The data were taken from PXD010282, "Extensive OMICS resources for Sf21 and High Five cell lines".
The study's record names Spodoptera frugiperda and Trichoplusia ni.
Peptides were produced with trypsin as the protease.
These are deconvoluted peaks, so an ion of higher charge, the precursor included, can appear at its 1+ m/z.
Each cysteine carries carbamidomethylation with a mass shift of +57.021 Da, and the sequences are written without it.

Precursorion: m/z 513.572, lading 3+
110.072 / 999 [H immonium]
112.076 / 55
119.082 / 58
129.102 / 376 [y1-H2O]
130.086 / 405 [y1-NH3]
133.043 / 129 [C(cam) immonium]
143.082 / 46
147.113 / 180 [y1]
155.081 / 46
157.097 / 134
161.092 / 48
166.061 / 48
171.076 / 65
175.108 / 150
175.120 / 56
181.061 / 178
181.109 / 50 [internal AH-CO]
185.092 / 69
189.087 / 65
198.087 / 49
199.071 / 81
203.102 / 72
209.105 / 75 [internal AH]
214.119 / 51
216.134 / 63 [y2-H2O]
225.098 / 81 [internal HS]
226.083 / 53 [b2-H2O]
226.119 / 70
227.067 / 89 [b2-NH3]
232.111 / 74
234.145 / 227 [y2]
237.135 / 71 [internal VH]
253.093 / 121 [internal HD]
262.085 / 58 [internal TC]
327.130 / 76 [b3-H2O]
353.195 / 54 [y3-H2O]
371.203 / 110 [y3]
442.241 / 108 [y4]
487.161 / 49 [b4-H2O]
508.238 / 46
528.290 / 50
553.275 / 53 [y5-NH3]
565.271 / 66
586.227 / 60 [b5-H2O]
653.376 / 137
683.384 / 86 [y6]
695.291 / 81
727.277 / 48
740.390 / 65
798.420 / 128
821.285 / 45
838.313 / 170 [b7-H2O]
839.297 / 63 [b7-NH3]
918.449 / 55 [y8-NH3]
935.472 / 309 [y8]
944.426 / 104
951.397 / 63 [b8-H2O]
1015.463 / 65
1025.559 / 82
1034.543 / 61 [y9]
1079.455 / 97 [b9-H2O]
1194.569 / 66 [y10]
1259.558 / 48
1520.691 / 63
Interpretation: QDTCVHDLQAHSK [almost certain]
Theoretical neutral mass: 1537.6943 Da
Share of listed intensity explained: 65%
Bond coverage: 8 of 12
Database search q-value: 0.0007